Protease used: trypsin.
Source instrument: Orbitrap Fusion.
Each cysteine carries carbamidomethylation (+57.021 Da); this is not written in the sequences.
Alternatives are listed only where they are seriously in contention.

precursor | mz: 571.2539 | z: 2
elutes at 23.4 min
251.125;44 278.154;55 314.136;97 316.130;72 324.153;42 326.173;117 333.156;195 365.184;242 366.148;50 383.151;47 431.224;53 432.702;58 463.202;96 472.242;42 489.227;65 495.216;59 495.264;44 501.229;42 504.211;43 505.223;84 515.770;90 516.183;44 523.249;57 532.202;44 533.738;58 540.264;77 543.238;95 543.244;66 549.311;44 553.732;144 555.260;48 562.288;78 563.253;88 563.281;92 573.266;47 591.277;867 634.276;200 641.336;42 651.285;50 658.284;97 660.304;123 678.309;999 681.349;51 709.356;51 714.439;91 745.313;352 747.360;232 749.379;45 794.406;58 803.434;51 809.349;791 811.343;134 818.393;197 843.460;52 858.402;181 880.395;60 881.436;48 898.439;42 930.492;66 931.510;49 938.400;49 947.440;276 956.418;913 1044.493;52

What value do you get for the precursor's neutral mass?
The expression (m/z − 1.00728) × 2 evaluates to 1140.493 Da.

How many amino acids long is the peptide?
10 residues.

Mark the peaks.
278.154 is y2; 316.130 is b3-NH3; 333.156 is b3; 365.184 is y3; 366.148 is int FMS; 463.202 is int FMSP; 533.738 is y9-H2O^2; 573.266 is y5-H2O; 591.277 is y5; 660.304 is y6-H2O; 678.309 is y6; 809.349 is y7; 938.400 is y8-H2O; 956.418 is y8

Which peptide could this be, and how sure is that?
GQFMSPESMK (0.99)

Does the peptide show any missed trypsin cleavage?
Count: 0.